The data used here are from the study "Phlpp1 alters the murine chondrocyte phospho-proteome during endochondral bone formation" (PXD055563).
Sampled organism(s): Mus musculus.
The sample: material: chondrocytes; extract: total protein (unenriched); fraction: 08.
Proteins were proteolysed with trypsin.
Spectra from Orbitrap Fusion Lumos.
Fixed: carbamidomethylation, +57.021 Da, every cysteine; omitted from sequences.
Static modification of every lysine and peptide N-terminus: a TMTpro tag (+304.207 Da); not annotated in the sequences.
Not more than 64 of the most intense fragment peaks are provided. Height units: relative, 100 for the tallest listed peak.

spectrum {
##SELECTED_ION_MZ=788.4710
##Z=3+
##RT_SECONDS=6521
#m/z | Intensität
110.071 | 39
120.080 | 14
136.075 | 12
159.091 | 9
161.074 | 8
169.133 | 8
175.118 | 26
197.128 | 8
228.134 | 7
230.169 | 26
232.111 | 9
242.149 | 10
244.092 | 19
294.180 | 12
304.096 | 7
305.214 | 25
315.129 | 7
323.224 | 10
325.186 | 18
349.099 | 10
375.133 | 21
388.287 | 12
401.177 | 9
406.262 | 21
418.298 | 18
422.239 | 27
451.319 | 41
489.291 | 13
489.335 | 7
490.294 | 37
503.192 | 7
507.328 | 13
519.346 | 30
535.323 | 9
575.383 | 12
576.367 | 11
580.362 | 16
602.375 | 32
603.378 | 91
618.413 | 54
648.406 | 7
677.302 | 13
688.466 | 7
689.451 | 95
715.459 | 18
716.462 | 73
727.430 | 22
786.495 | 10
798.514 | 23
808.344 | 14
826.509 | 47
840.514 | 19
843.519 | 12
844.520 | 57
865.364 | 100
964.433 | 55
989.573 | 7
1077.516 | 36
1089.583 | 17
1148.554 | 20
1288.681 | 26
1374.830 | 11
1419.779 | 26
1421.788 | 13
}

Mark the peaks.
451.32: y1 +K, 580.36: y2 +E, 727.43: y3 +F, 840.51: y4 +L, 1374.83: y9, 406.26: b1 +T, 519.35: b2 +L, 618.41: b3 +V, 689.45: b4 +A, 826.51: b5 +H, 989.57: b6 +Y, 798.51: a5, 294.18: int PPV, 325.19: int PVQ, 422.24: int PPVQ, 535.32: int PPVQI, 648.41: int PPVQIL, 110.07: Imm-H, 120.08: Imm-F, 136.08: Imm-Y, 305.21: cleaved tag

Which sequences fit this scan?
TLVAHYPPVQILFEK
How sure: confident, 99%
Probable co-eluting peptide: GQLIAGMDQALVGMCVNER/3 at m/z 789.40, with 175.12: y1, 490.29: b2, 603.38: b3, 677.30: y5, 716.46: b4, 808.34: y6, 844.52: b6, 865.36: y7, 964.43: y8, 1077.52: y9, 1148.55: y10